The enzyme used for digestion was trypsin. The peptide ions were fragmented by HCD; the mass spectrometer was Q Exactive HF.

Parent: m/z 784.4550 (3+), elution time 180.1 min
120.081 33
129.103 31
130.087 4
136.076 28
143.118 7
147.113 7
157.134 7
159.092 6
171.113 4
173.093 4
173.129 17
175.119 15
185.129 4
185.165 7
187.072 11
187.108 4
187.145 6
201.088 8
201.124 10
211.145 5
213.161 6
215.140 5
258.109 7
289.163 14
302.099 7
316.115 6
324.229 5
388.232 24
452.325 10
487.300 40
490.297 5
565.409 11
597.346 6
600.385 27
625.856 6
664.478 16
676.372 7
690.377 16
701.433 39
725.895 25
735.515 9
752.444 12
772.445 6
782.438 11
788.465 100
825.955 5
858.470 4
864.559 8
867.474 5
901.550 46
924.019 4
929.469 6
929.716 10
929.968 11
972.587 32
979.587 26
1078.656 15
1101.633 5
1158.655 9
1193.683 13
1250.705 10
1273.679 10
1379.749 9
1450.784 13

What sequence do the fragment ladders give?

The precursor at m/z 784.4550 with charge 3+ has a neutral mass of 2350.343 Da.

The y series goes from the C-terminus, and its starting value is water plus a proton (19.018):
y1 175.119: +156.101 = R
y2 289.163: +114.044 = N
y3 388.232: +99.069 = V
y4 487.300: +99.068 = V
y5 600.385: +113.085 = L/I
y6 701.433: +101.048 = T
y7 788.465: +87.032 = S
y8 901.550: +113.085 = L/I
y9 972.587: +71.037 = A
y10 1101.633: +129.046 = E
y11 1158.655: +57.022 = G
y12 1273.679: +115.024 = D
How far from the last y ion to MH+? 1077.67 = an unassigned stretch

Series: b; read from: N-terminus; start: a proton (1.007):
b? 452.325: +451.318 = an unassigned stretch
b? 565.409: +113.084 = L/I
b? 664.478: +99.069 = V
b? 735.515: +71.037 = A
b? 864.559: +129.044 = E
b? 979.587: +115.028 = D
b? 1078.656: +99.069 = V
b? 1193.683: +115.027 = D
b? 1250.705: +57.022 = G
b? 1379.749: +129.044 = E
b? 1450.784: +71.035 = A

Partial sequence: <gap 451.318>LVAEDVDGEALSTLVVNR. Any L could be I.

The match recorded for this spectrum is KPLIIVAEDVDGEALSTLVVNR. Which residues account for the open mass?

KPLI weighs 451.316, for the gap of 451.318.
Peptide mass: 2350.311 Da (calculated).

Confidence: 99%
Fragment ions:
* 143.118 = internal VA-CO
* 157.134 = internal AL-CO
* 171.113 = internal VA
* 173.093 = internal AE-CO
* 173.129 = internal LS-CO
* 175.119 = y1
* 185.129 = internal AL
* 185.165 = internal IV-CO
* 187.072 = internal GE
* 187.145 = internal TL-CO
* 201.088 = internal AE
* 201.124 = internal LS
* 211.145 = internal PL
* 213.161 = internal IV
* 215.140 = internal TL
* 258.109 = internal GEA
* 289.163 = y2
* 302.099 = internal DGE
* 316.115 = internal AED
* 324.229 = b6-NH3 2+
* 388.232 = y3
* 452.325 = b4
* 487.300 = y4
* 490.297 = b9 2+
* 565.409 = b5
* 597.346 = b11 2+
* 600.385 = y5
* 625.856 = b12 2+
* 664.478 = b6
* 690.377 = b13 2+
* 701.433 = y6
* 725.895 = b14 2+
* 735.515 = b7
* 782.438 = b15 2+
* 788.465 = y7
* 825.955 = b16 2+
* 864.559 = b8
* 867.474 = b17-H2O 2+
* 901.550 = y8
* 924.019 = b18-H2O 2+
* 972.587 = y9
* 979.587 = b9
* 1078.656 = b10
* 1101.633 = y10
* 1158.655 = y11
* 1193.683 = b11
* 1250.705 = b12
* 1273.679 = y12
* 1379.749 = b13
* 1450.784 = b14